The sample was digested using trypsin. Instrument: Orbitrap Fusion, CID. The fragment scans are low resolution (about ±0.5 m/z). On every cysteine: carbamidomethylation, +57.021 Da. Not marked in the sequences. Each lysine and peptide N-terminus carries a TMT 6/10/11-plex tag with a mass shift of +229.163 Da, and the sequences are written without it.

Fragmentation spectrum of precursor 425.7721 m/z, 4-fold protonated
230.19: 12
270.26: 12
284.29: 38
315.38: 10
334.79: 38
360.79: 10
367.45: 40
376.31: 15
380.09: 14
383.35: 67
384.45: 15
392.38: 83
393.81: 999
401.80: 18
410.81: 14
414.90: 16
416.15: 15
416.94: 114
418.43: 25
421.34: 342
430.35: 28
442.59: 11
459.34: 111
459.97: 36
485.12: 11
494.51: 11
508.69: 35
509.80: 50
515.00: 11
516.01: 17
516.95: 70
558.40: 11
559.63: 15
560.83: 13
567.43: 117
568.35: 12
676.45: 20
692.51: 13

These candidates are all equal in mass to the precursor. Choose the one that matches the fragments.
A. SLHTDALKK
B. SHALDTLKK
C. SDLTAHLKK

Option A, SLHTDALKK. Matched b and y ions: 11 for A, 6 for B and 4 for C.

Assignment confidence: 99%
Explained peaks:
b3(2+) 284.29
b4(2+) 334.79
y2(2+) 367.45
b5-H2O(2+) 383.35
b5(2+) 392.38
p-H2O(4+) 421.34
b2 430.35
y4(2+) 459.34
y5(2+) 516.95
b3 or y6(2+) 567.43